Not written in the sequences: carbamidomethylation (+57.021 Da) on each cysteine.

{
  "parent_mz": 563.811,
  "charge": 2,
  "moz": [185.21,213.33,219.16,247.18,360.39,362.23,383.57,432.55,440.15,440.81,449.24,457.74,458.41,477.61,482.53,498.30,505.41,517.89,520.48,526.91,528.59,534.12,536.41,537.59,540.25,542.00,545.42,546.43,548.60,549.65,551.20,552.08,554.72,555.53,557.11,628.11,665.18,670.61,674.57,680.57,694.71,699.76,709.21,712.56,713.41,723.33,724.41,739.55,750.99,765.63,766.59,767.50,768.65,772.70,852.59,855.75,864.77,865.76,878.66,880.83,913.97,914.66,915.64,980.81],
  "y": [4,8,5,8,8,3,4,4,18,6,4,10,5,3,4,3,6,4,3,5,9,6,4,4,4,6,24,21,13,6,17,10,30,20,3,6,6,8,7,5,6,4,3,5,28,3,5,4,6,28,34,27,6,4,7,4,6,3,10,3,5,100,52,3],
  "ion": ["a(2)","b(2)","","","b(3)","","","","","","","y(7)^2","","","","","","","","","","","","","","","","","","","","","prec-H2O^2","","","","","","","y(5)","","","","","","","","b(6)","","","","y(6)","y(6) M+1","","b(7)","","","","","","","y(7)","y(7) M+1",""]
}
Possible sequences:
* VIFSEYIQK, very high
Elemental formula: C54H83N11O15
Calculated mass: 1125.6070 Da
Bonds covered: 5 of 8
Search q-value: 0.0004
Source protein: Proteasome subunit beta (SELMODRAFT_165201, D8QT24)
Protein's organism: Selaginella moellendorffii
Precursor neutral mass: 1125.607 Da
Order not shown by the fragments: V1-I2, E5-Y6, Q8-K9

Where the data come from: Taxonomy: Selaginella moellendorffii. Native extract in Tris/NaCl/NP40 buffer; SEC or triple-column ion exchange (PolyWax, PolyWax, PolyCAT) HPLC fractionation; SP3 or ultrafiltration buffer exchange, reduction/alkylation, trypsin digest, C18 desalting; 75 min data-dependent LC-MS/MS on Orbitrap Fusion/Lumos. The sample: run type: fraction series; material: green tissue; extract: native protein extract, size exclusion chromatography; fraction: SEC fraction 33. The digestion used trypsin. Mass spectrometer used: Orbitrap Fusion Lumos. Low-resolution MS/MS; allow 0.5 m/z on fragment masses.